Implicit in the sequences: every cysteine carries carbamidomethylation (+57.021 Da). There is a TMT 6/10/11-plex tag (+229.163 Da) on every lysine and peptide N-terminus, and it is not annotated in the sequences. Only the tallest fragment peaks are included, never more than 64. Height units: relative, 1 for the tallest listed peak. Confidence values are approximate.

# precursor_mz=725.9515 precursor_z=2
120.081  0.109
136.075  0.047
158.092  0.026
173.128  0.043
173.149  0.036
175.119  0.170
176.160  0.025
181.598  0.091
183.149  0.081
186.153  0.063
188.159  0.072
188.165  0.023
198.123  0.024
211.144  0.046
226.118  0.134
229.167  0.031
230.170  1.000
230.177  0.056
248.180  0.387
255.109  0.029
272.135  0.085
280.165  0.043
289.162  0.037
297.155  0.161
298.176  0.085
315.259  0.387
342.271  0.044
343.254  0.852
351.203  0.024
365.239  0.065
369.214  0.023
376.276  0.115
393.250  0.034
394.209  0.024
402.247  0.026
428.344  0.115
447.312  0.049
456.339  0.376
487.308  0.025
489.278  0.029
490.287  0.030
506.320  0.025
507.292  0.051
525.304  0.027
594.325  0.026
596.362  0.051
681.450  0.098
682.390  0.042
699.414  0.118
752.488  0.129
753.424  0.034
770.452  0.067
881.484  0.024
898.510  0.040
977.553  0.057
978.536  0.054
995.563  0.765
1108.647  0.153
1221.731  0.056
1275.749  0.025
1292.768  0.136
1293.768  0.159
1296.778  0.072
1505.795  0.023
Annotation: 175.119 [y1 +R]; 289.162 [y2 +N]; 402.247 [y3 +I]; 489.278 [y4 +S]; 699.414 [y6 +PI]; 770.452 [y7 +A]; 898.510 [y8 +Q]; 995.563 [y9 +P]; 1108.647 [y10 +I]; 343.254 [b1 +L]; 456.339 [b2 +I]; 681.450 [b4 +PQ]; 752.488 [b5 +A]; 158.092 [y1-NH3]; 272.135 [y2-NH3]; 682.390 [y6-NH3]; 753.424 [y7-NH3]; 881.484 [y8-NH3]; 977.553 [y9-H2O]; 978.536 [y9-NH3]; 315.259 [a1]; 428.344 [a2]; 183.149 [internal IP-CO]; 198.123 [internal PQ-CO]; 211.144 [internal IP]; 226.118 [internal PQ]; 280.165 [internal PIS-H2O]; 297.155 [internal PQA]; 298.176 [internal PIS]; 369.214 [internal APIS]; 394.209 [internal PQAP]; 507.292 [internal PQAPI]; 525.304 [internal PISIN]; 594.325 [internal PQAPIS]; 230.170 [intact tag]
Possible peptides: {"LIPQAPISINR": "99%"}
Chemical formula: C63[13C]4H116N17[15N]O17
Theoretical neutral mass: 1449.8870 Da
Bond coverage: 9 of 10
From protein: 5-taurinomethyluridine-[tRNA] synthase subunit MTO1, mitochondrial (Mto1, A6I1J8)
Position in protein: 530-540
Organism: Rattus norvegicus

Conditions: Organism of origin: Rattus norvegicus. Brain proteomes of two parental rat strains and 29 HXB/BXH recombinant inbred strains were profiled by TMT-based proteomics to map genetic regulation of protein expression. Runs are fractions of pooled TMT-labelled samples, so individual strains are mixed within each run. Experimental condition: material: whole brain. Digestion was done with trypsin. Spectra were acquired by HCD fragmentation; the instrument was Orbitrap Fusion.